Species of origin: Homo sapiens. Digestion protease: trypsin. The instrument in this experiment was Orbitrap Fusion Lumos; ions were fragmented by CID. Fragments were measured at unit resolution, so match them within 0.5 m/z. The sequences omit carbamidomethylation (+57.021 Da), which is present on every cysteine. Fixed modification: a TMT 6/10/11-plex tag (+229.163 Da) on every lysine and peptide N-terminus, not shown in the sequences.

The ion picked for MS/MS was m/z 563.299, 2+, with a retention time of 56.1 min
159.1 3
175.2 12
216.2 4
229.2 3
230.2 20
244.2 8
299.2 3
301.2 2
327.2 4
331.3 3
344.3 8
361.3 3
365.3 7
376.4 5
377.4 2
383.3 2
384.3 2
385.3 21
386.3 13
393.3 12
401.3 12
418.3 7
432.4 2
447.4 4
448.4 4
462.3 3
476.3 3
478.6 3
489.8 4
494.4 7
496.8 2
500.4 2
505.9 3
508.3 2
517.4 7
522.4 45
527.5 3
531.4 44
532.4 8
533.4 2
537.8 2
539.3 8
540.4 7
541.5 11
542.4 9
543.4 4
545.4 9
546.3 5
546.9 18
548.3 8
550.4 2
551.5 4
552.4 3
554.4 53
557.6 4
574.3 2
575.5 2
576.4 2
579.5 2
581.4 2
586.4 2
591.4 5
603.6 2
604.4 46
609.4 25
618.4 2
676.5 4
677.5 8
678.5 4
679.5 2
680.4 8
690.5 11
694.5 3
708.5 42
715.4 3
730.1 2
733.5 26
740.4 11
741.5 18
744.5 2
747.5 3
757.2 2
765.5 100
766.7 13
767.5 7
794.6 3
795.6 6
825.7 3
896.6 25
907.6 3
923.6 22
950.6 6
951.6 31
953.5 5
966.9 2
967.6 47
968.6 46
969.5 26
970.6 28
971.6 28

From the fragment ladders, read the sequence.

Precursor neutral mass is 1124.583 Da (m/z 563.299, charge state 2+).

Here is the y series, read from the C-terminus and starting from water plus a proton (19.018):
y1 175.2: +156.2 = R
y2 361.3: +186.1 = W
y3 418.3: +57.0 = G
y4 517.4: +99.1 = V
y5 604.4: +87.0 = S
y6 733.5: +129.1 = E
Difference between MH+ and the last y ion: 392.1 = Y with the terminal +229.16

From a start of one proton (1.007), the b ions read from the N-terminal end:
b1 393.3: +392.3 = Y with the terminal +229.16
b2 522.4: +129.1 = E
b3 609.4: +87.0 = S
b4 708.5: +99.1 = V
b5 765.5: +57.0 = G
b6 951.6: +186.1 = W
From the last b ion to the whole peptide (MH+, less water): 156.0 = R

The peptide that matches is YESVGWR, with a calculated mass of 1124.582 Da.

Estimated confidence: 0.99
What each peak is:
765.5,b5
554.4,parent-H2O++
604.4,y5
522.4,b2
708.5,b4
951.6,b6
733.5,y6
609.4,b3
923.6,a6
766.7,b5 iso1
393.3,b1
401.3,y3-NH3
175.2,y1
690.5,b4-H2O
344.3,y2-NH3
680.4,a4
494.4,a2
517.4,y4
365.3,a1
418.3,y3
591.4,b3-H2O
361.3,y2
715.4,y6-H2O
159.1,imm. W
747.5,b5-H2O
500.4,y4-NH3
586.4,y5-H2O
581.4,a3